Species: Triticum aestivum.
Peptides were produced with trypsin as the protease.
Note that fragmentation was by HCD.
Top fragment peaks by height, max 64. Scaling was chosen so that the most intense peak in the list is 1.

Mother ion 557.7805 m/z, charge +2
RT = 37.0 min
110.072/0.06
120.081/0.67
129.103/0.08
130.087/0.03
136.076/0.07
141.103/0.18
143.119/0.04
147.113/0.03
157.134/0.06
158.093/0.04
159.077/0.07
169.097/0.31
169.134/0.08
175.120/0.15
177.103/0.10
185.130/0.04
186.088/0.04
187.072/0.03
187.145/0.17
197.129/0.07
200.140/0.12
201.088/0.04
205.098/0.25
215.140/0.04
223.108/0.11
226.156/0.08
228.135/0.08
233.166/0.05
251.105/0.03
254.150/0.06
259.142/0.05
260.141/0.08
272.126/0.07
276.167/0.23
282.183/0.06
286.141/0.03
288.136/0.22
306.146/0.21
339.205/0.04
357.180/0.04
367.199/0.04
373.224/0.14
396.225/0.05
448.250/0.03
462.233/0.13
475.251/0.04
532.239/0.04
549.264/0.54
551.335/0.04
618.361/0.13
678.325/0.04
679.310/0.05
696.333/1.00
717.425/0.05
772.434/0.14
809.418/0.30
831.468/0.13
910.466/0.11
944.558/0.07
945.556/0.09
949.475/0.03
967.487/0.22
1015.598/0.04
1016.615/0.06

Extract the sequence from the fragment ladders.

For the precursor at m/z 557.7805 in charge state 2+, the neutral mass is 1113.546 Da.

y series (read from the C-terminus; start 19.018, water plus a proton):
y1 175.120: +156.102 = R
y2 276.167: +101.047 = T
y(n) 462.233: +186.066 = a mass that would fit W, or A + D, or E + G
y(n) 549.264: +87.031 = S
y(n) 696.333: +147.069 = F
y(n) 809.418: +113.085 = L/I
y(n) 910.466: +101.048 = T
y(n) 967.487: +57.021 = G
Spacing between the final y ion and MH+: 147.07 = F

b series, reading in from the N-terminus, initial value a proton (1.007):
b2 205.098: +204.091 = a mass that would fit F + G
b3 306.146: +101.048 = T

Putting the steps together: FGTLFS(186.066 Da)TR. This is not a full sequence. L stands for leucine or isoleucine, which have the same mass.

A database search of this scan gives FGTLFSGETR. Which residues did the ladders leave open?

GE accounts for the 186.066 gap (calc. 186.064).
The peptide's calculated mass is 1113.545 Da.

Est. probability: 99%
Annotation: immonium F at 120.081; y1-NH3 at 158.093; int. GT at 159.077; y1 at 175.120; a2 at 177.103; int. GE at 187.072; int. TL-CO at 187.145; int. TL-H2O at 197.129; b2 at 205.098; int. TL at 215.140; y2-NH3 at 259.142; y2 at 276.167; b3-H2O at 288.136; b3 at 306.146; y4 at 462.233; y5-NH3 at 532.239; y5 at 549.264; y6-H2O at 678.325; y6-NH3 at 679.310; y6 at 696.333; y7 at 809.418; y8 at 910.466; y9-H2O at 949.475; y9 at 967.487